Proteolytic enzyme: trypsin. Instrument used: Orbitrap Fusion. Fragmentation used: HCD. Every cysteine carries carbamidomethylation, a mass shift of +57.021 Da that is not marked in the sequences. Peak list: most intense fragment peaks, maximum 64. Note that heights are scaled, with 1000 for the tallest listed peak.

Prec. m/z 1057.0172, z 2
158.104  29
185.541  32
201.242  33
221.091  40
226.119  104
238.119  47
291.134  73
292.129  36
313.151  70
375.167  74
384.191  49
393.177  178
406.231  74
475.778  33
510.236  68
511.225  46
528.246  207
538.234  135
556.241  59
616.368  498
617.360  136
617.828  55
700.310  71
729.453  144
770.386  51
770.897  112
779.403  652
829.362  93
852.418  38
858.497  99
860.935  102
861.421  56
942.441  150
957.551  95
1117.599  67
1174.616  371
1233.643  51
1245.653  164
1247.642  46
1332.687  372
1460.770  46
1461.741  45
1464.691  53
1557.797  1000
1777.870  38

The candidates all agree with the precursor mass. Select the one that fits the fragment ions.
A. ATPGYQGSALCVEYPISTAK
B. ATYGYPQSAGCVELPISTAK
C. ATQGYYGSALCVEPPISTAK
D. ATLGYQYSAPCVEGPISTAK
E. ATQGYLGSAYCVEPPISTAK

Selected: B, ATYGYPQSAGCVELPISTAK. The matched b and y ions number 2 for A, 14 for B, 2 for C, 2 for D and 2 for E.

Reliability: secure, 99%
What each peak is:
| m/z | ion |
|---|---|
| 221.09 | int(YG) |
| 226.12 | int(PQ) |
| 313.15 | int(PQS) |
| 375.17 | b4-H2O |
| 384.19 | int(PQSA) |
| 393.18 | b4 |
| 406.23 | y4 |
| 528.25 | a5 |
| 538.23 | b5-H2O |
| 556.24 | b5 |
| 616.37 | y6 |
| 729.45 | y7 |
| 770.90 | y15-NH3++ |
| 779.40 | y15++ |
| 852.42 | y16-NH3++ |
| 858.50 | y8 |
| 860.94 | y16++ |
| 1117.60 | y10 |
| 1174.62 | y11 |
| 1245.65 | y12 |
| 1332.69 | y13 |
| 1557.80 | y15 |
| 1777.87 | y17 |